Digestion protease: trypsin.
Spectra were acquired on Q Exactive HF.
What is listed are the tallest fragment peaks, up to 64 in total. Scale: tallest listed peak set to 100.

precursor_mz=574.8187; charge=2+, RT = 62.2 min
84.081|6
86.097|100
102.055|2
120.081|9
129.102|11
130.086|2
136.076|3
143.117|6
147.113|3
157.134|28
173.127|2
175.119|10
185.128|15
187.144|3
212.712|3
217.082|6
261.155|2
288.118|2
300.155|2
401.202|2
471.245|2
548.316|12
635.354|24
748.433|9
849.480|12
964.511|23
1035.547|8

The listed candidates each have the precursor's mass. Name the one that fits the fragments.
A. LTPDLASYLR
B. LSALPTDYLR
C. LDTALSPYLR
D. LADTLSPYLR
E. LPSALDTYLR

Select D (LADTLSPYLR). Per candidate, the matched b and y ions number 2 for A, 2 for B, 6 for C, 10 for D and 2 for E.

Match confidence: 0.99
Labelled peaks: 175.119 (y1) | 548.316 (y4) | 635.354 (y5) | 748.433 (y6) | 849.480 (y7) | 964.511 (y8) | 1035.547 (y9) | 185.128 (b2) | 300.155 (b3) | 401.202 (b4) | 157.134 (a2) | 217.082 (int. DT) | 288.118 (int. ADT) | 86.097 (Imm-L/I) | 136.076 (Imm-Y)